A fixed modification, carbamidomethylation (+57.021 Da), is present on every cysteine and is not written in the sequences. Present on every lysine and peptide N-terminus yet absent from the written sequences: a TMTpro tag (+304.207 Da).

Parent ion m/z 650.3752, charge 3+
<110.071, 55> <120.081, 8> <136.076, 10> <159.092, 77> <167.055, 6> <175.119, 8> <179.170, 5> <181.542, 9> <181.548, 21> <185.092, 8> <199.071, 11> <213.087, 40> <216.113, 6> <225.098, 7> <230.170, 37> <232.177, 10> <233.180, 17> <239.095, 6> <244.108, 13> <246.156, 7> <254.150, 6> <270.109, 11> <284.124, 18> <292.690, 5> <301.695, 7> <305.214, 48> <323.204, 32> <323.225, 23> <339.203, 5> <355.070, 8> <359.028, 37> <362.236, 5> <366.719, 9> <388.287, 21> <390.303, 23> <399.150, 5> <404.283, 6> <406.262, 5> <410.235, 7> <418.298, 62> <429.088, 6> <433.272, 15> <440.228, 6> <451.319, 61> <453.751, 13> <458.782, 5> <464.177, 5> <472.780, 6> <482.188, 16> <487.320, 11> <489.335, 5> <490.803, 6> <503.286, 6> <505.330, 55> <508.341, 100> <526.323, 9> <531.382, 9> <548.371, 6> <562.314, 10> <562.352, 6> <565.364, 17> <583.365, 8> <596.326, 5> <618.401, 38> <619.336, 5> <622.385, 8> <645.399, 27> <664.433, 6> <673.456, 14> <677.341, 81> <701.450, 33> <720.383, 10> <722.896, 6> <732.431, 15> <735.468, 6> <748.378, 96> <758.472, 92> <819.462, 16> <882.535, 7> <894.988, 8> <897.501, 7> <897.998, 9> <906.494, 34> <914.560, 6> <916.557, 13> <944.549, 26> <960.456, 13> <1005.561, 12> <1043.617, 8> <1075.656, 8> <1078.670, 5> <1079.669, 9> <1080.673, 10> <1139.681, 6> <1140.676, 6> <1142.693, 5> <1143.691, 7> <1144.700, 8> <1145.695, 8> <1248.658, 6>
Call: LSPVGWVSSSHGK (confident)
Explained intensity: 52%
Bonds covered: 11 of 12
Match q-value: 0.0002
Source protein: Cdc42 effector protein 1 (Cdc42ep1, Q91W92)
Location: 18-30
Species: Mus musculus
Explained peaks: y1 at 451.32, y2 at 508.34, y3 at 645.40, y3^2 at 323.20, y4 at 732.43, y4^2 at 366.72, y5 at 819.46, y5^2 at 410.24, y6 at 906.49, y6^2 at 453.75, y7 at 1005.56, y7^2 at 503.29, y8^2 at 596.33, y9 at 1248.66, y11^2 at 722.90, b1 at 418.30, b2 at 505.33, b4 at 701.45, b5 at 758.47, b6 at 944.55, b7 at 1043.62, b2-18 at 487.32, a1 at 390.30, a4 at 673.46, a6 at 916.56, int SP at 185.09, int GW-28 at 216.11, int SH at 225.10, int GW at 244.11, int PVG at 254.15, int PVGW at 440.23, immonium H at 110.07, immonium W at 159.09, tag ion at 305.21

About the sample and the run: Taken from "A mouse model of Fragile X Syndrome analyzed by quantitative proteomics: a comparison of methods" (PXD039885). Species sampled: Mus musculus. Cryopulverized cerebellum lysed by sonication, DTT/CAA, SP3 cleanup and on-bead Trypsin/LysC digestion; TMTpro labeling and high pH reverse phase fractionation; EASY-nLC 1200, 50 cm EASY-Spray column, Orbitrap Eclipse with MS2, SPS-MS3 or RTS-MS3 acquisition. Enzymatic digestion was performed using trypsin. The instrument in this experiment was Orbitrap Eclipse; ions were fragmented by HCD.